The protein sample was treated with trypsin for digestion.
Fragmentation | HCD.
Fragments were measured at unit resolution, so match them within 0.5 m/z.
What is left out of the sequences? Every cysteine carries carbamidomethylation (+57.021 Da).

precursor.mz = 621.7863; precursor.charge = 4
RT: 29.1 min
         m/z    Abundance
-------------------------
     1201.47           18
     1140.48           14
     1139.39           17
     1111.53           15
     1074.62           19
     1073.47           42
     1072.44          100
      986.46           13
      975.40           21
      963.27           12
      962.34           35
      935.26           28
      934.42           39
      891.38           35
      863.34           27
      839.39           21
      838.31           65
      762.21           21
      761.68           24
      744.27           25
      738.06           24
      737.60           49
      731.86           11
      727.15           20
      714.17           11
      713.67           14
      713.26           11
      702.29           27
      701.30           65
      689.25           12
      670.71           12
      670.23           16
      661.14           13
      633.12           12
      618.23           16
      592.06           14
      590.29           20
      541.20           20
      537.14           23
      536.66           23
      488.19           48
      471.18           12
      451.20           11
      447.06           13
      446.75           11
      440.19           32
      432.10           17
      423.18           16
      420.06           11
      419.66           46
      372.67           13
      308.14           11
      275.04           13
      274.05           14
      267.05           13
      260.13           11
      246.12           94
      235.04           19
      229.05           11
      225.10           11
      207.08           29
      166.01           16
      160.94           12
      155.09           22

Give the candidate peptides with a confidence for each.
CICRPGFAPSHEPHHCTPARP
Probability correct: 99%
Not ruled out: none in contention

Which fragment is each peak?
y4	440.19
y5	541.20
y6	701.30
y7	838.31
y7++	419.66
y8	975.40
y8++	488.19
y9	1072.44
y9++	536.66
y10	1201.47
y12++	713.26
y13++	761.68
b2	274.05
b4	590.29
b6	744.27
b6++	372.67
b7	891.38
b8	962.34
y4-NH3	423.18
a2	246.12
a7	863.34
a8	934.42
b5-NH3 or y11++	670.23
y6 M+1	702.29
y7 M+1	839.39
b8 M+1	963.27
y9 M+1	1073.47

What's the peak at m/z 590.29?
The peak at m/z 590.29 is the ion b4, which here means the first 4 residues (CICR), charge 1+.

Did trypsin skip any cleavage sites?
It has none.

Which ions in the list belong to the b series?
b2, b4, b6, b7 and b8.

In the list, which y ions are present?
y4, y5, y6, y7, y8, y9, y10, y12 and y13.